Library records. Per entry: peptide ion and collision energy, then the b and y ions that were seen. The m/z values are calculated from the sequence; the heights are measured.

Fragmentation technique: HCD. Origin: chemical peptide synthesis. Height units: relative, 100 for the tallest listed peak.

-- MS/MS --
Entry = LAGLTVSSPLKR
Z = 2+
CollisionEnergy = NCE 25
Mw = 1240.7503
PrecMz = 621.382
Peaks
175.1190   13 = y1
185.1284   29 = b2
242.1499   39 = b3
303.2139   2 = y2
355.2340   17 = b4
393.7452   2 = y7(2+)
444.2691   17 = y8(2+)
456.2816   12 = b5
500.8111   12 = y9(2+)
513.3508   13 = y4
529.3218   77 = y10(2+)
555.3501   7 = b6
564.8404   36 = y11(2+)
600.3828   22 = y5
642.3821   3 = b7
687.4148   72 = y6
729.4141   1 = b8
786.4832   49 = y7
887.5309   100 = y8
939.5510   2 = b10
1000.6149   2 = y9
1057.6365   19 = y10
1067.6459   3 = b11
1128.6736   2 = y11

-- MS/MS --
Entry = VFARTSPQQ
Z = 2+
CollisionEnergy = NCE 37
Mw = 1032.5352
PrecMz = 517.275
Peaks
147.0764   90 = y1
247.1441   23 = b2
275.1350   4 = y2
318.1812   3 = b3
331.6847   5 = b6(2+)
372.1878   23 = y3
380.2110   3 = b7(2+)
459.2198   2 = y4
474.2823   17 = b4
575.3300   12 = b5
662.3621   100 = b6
716.3686   8 = y6
759.4148   5 = b7
787.4057   75 = y7
887.4734   73 = b8
934.4741   41 = y8

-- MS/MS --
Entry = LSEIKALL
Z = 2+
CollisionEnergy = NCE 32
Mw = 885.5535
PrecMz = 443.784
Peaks
132.1019   78 = y1
201.1234   62 = b2
245.1860   34 = y2
330.1660   47 = b3
444.3181   95 = y4
557.4021   54 = y5
571.3450   9 = b5
642.3821   100 = b6
686.4447   26 = y6
755.4662   20 = b7
773.4767   67 = y7

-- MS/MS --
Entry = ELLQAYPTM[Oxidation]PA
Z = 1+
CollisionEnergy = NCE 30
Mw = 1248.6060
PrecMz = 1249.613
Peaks
187.1077   17 = y2
243.1339   16 = b2
334.1431   29 = y3
356.2180   5 = b3
435.1908   5 = y4
484.2766   6 = b4
532.2436   100 = y5
555.3137   16 = b5
695.3069   24 = y6
718.3770   12 = b6